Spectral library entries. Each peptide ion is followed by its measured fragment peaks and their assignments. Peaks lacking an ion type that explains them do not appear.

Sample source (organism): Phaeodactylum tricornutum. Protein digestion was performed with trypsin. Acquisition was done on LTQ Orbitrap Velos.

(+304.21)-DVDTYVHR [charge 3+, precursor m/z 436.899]
moz 110.0710; rel 10; annotation H immonium
moz 112.0870; rel 2; annotation R-NH3 immonium
moz 136.0760; rel 45; annotation Y immonium
moz 156.5930; rel 4; annotation y2^2
moz 175.1190; rel 32; annotation y1
moz 187.1080; rel 3; annotation internal VD-CO
moz 189.0870; rel 3; annotation internal DT-CO
moz 199.0710; rel 2; annotation internal DT-H2O
moz 206.1270; rel 3; annotation y3^2
moz 215.1020; rel 5; annotation internal VD
moz 217.0830; rel 2; annotation internal DT
moz 237.1220; rel 8; annotation internal TY-CO
moz 265.1180; rel 3; annotation internal TY
moz 287.6580; rel 6; annotation y4^2
moz 294.1660; rel 2; annotation y2-H2O
moz 295.1510; rel 11; annotation y2-NH3
moz 305.2100; rel 4; annotation cleaved tag
moz 312.1780; rel 32; annotation y2
moz 329.1780; rel 1; annotation y5-H2O^2
moz 338.1820; rel 4; annotation y5^2
moz 386.6920; rel 2; annotation y6-H2O^2
moz 394.2190; rel 4; annotation y3-NH3
moz 395.6980; rel 2; annotation y6^2
moz 400.1980; rel 1; annotation internal YVH
moz 411.2460; rel 51; annotation y3
moz 420.2360; rel 100; annotation b1
moz 430.8970; rel 1; annotation precursor-H2O^3
moz 491.3120; rel 5; annotation a2
moz 519.3050; rel 21; annotation b2
moz 557.2840; rel 2; annotation y4-NH3
moz 574.3100; rel 36; annotation y4
moz 634.3320; rel 39; annotation b3
moz 657.3480; rel 1; annotation y5-H2O
moz 658.3300; rel 2; annotation y5-NH3
moz 675.3570; rel 29; annotation y5
moz 707.3910; rel 2; annotation a4
moz 717.3680; rel 11; annotation b4-H2O
moz 735.3800; rel 11; annotation b4
moz 772.3720; rel 6; annotation y6-H2O
moz 790.3850; rel 20; annotation y6
moz 870.4540; rel 1; annotation a5
moz 880.4310; rel 2; annotation b5-H2O
moz 889.4570; rel 1; annotation y7
moz 898.4460; rel 3; annotation b5
Confidence: 99%

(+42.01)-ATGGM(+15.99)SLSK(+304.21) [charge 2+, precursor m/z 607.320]
moz 215.1010; rel 2; annotation b2
moz 254.1140; rel 7; annotation b3-H2O
moz 262.0840; rel 3; annotation internal GGM(+15.99)
moz 272.1250; rel 4; annotation b3
moz 311.1370; rel 3; annotation b4-H2O
moz 329.1460; rel 20; annotation b4
moz 363.1330; rel 11; annotation internal TGGM(+15.99)
moz 451.3160; rel 26; annotation y1
moz 458.1700; rel 8; annotation b5-H2O
moz 462.7580; rel 3; annotation y6-H2O^2
moz 471.7640; rel 8; annotation y6^2
moz 476.1800; rel 15; annotation b5
moz 491.2720; rel 5; annotation y7-H2O^2
moz 500.2750; rel 13; annotation y7^2
moz 518.8020; rel 3; annotation y8-CH4SO^2
moz 538.3480; rel 91; annotation y2
moz 541.7940; rel 12; annotation y8-H2O^2
moz 545.1930; rel 14; annotation b6-H2O
moz 550.7980; rel 100; annotation y8^2
moz 575.3240; rel 15; annotation precursor-CH4SO^2
moz 598.3170; rel 54; annotation precursor-H2O^2
moz 651.4330; rel 27; annotation y3
moz 658.2870; rel 17; annotation b7-H2O
moz 738.4640; rel 43; annotation y4
moz 763.3330; rel 3; annotation b8
moz 885.4990; rel 8; annotation y5
moz 942.5250; rel 9; annotation y6
moz 999.5510; rel 4; annotation y7
Confidence: 99%

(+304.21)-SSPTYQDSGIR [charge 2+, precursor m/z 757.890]
moz 101.0710; rel 4; annotation Q immonium
moz 112.0870; rel 3; annotation R-NH3 immonium
moz 136.0760; rel 13; annotation Y immonium
moz 175.1190; rel 49; annotation y1
moz 271.1750; rel 5; annotation y2-NH3
moz 288.2030; rel 3; annotation y2
moz 344.1610; rel 3; annotation internal PTY-H2O
moz 345.2250; rel 6; annotation y3
moz 362.1730; rel 3; annotation internal PTY
moz 373.1750; rel 11; annotation internal DSGI
moz 392.2410; rel 22; annotation b1
moz 414.2470; rel 6; annotation y4-H2O
moz 415.2280; rel 7; annotation y4-NH3
moz 432.2560; rel 100; annotation y4
moz 451.2790; rel 10; annotation a2
moz 461.2630; rel 11; annotation b2-H2O
moz 479.2730; rel 19; annotation b2
moz 490.2300; rel 6; annotation internal PTYQ
moz 530.2540; rel 6; annotation y5-NH3
moz 547.2780; rel 8; annotation y5
moz 605.2600; rel 7; annotation internal PTYQD
moz 659.3720; rel 3; annotation b4-H2O
moz 675.3430; rel 5; annotation y6
moz 677.3780; rel 6; annotation b4
moz 838.4030; rel 11; annotation y7
moz 939.4560; rel 10; annotation y8
moz 1018.4920; rel 3; annotation y9-H2O
moz 1019.4840; rel 4; annotation y9-NH3
moz 1036.5060; rel 34; annotation y9
moz 1123.5380; rel 20; annotation y10
Confidence: 99%

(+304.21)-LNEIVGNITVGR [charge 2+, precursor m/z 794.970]
moz 112.0870; rel 15; annotation R-NH3 immonium
moz 157.0970; rel 9; annotation internal VG
moz 158.0920; rel 18; annotation y1-NH3
moz 175.1190; rel 80; annotation y1
moz 215.1140; rel 23; annotation y2-NH3
moz 228.1340; rel 14; annotation internal NI
moz 232.1410; rel 22; annotation y2
moz 244.0920; rel 21; annotation internal NE
moz 271.1400; rel 19; annotation internal VGN
moz 285.1560; rel 6; annotation internal GNI
moz 305.2100; rel 38; annotation cleaved tag
moz 314.1800; rel 8; annotation y3-NH3
moz 329.1790; rel 7; annotation internal NIT
moz 331.2110; rel 13; annotation y3
moz 357.1770; rel 36; annotation internal NEI
moz 384.2220; rel 9; annotation internal IVGN
moz 386.2030; rel 9; annotation internal GNIT
moz 390.2990; rel 28; annotation a1
moz 418.2930; rel 100; annotation b1
moz 432.2560; rel 25; annotation y4
moz 504.3390; rel 8; annotation a2
moz 532.3370; rel 31; annotation b2
moz 545.3400; rel 11; annotation y5
moz 633.3810; rel 18; annotation a3
moz 642.3530; rel 12; annotation y6-NH3
moz 659.3730; rel 6; annotation y6
moz 661.3790; rel 70; annotation b3
moz 716.4050; rel 61; annotation y7
moz 774.4630; rel 36; annotation b4
moz 815.4720; rel 55; annotation y8
moz 873.5300; rel 15; annotation b5
moz 928.5590; rel 41; annotation y9
moz 1039.5950; rel 7; annotation y10-H2O
moz 1040.5770; rel 6; annotation y10-NH3
moz 1044.5930; rel 21; annotation b7
moz 1057.5980; rel 34; annotation y10
moz 1154.6200; rel 19; annotation y11-NH3
moz 1171.6420; rel 93; annotation y11
moz 1240.6960; rel 14; annotation b9-H2O
Confidence: 99%

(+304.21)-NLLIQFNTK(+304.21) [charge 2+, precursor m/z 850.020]
moz 101.0710; rel 4; annotation Q immonium
moz 199.1800; rel 2; annotation internal LL-CO
moz 227.1760; rel 4; annotation internal LL
moz 242.1480; rel 5; annotation internal IQ
moz 305.2100; rel 17; annotation cleaved tag
moz 390.1770; rel 2; annotation internal QFN
moz 391.2570; rel 8; annotation a1
moz 419.2520; rel 100; annotation b1
moz 451.3170; rel 20; annotation y1
moz 504.3420; rel 34; annotation a2
moz 532.3360; rel 73; annotation b2
moz 552.3630; rel 13; annotation y2
moz 617.4260; rel 16; annotation a3
moz 628.3980; rel 3; annotation b3-NH3
moz 645.4200; rel 69; annotation b3
moz 666.4040; rel 11; annotation y3
moz 730.5050; rel 7; annotation a4
moz 758.5030; rel 28; annotation b4
moz 813.4740; rel 11; annotation y4
moz 858.5710; rel 3; annotation a5
moz 886.5640; rel 22; annotation b5
moz 924.5090; rel 5; annotation y5-NH3
moz 941.5320; rel 9; annotation y5
moz 1054.6219; rel 7; annotation y6
moz 1167.7090; rel 3; annotation y7
Confidence: 99%

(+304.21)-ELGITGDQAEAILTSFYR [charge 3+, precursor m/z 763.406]
moz 101.0710; rel 12; annotation Q immonium
moz 102.0550; rel 10; annotation E immonium
moz 136.0760; rel 22; annotation Y immonium
moz 159.0760; rel 4; annotation internal TG
moz 173.0560; rel 6; annotation internal GD
moz 173.0910; rel 5; annotation internal AE-CO
moz 175.1190; rel 18; annotation y1
moz 201.0870; rel 17; annotation internal AE
moz 215.1380; rel 5; annotation internal IT
moz 227.1750; rel 5; annotation internal IL
moz 244.0920; rel 9; annotation internal DQ
moz 272.1230; rel 4; annotation internal AEA
moz 274.1040; rel 27; annotation internal TGD
moz 301.1140; rel 15; annotation internal GDQ
moz 305.2100; rel 15; annotation cleaved tag
moz 321.1560; rel 7; annotation y2-NH3
moz 338.1810; rel 9; annotation y2
moz 402.1620; rel 22; annotation internal TGDQ
moz 434.2530; rel 35; annotation b1
moz 485.2510; rel 10; annotation y3
moz 519.3450; rel 4; annotation a2
moz 547.3350; rel 28; annotation b2
moz 572.2810; rel 30; annotation y4
moz 604.3590; rel 49; annotation b3
moz 673.3300; rel 74; annotation y5
moz 689.4500; rel 11; annotation a4
moz 717.4420; rel 92; annotation b4
moz 768.4110; rel 6; annotation y6-H2O
moz 786.4130; rel 100; annotation y6
moz 800.4790; rel 6; annotation b5-H2O
moz 818.4900; rel 35; annotation b5
moz 875.5060; rel 14; annotation b6
moz 899.4990; rel 53; annotation y7
moz 970.5360; rel 51; annotation y8
moz 990.5450; rel 38; annotation b7
moz 1081.5640; rel 6; annotation y9-H2O
moz 1099.5800; rel 41; annotation y9
moz 1118.5990; rel 21; annotation b8
moz 1170.6160; rel 26; annotation y10
moz 1189.6331; rel 11; annotation b9
moz 1318.6650; rel 6; annotation b10
moz 1389.7159; rel 17; annotation b11
Confidence: 99%